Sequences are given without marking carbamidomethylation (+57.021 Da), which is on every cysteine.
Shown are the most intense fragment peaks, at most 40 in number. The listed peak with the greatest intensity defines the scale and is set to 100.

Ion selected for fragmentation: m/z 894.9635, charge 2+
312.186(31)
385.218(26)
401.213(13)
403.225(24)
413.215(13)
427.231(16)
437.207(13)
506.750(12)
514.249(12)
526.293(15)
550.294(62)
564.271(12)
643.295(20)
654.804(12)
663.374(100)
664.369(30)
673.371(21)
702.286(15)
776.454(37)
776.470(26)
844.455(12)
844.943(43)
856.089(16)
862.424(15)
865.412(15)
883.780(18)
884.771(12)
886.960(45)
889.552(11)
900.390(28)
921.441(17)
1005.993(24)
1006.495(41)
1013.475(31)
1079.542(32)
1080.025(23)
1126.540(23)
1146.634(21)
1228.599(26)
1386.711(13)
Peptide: TPLSDEEQLLLFQQK
Assignment confidence: very strong, 99%
Chemical formula: C80H129N19O27 | Calculated monoisotopic mass: 1787.9305 Da | Matched intensity: 43% | Bonds covered: 9 of 14 | Precursor neutral mass: 1787.912 Da | Residues whose order the peaks leave open: P2-L3, S4-D5, E7-Q8, Q13-K15
Peaks accounted for:
312.186(31) b3
385.218(26) y3-H2O
401.213(13) n/a
403.225(24) y3
413.215(13) n/a
427.231(16) n/a
437.207(13) n/a
506.750(12) n/a
514.249(12) b5
526.293(15) n/a
550.294(62) y4
564.271(12) n/a
643.295(20) b6
654.804(12) n/a
663.374(100) y5
664.369(30) n/a
673.371(21) n/a
702.286(15) n/a
776.454(37) n/a
776.470(26) y6
844.455(12) y14++
844.943(43) n/a
856.089(16) n/a
862.424(15) n/a
865.412(15) n/a
883.780(18) n/a
884.771(12) n/a
886.960(45) n/a
889.552(11) y7
900.390(28) b8
921.441(17) n/a
1005.993(24) n/a
1006.495(41) n/a
1013.475(31) b9
1079.542(32) n/a
1080.025(23) n/a
1126.540(23) n/a
1146.634(21) y9
1228.599(26) n/a
1386.711(13) b12

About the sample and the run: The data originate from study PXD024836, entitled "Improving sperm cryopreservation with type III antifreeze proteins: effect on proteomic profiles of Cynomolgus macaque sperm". Conditions of this sample: organism: Macaca fascicularis; material: sperm. Protein cleavage by trypsin. The mass spectrometer used for acquisition was timsTOF Pro.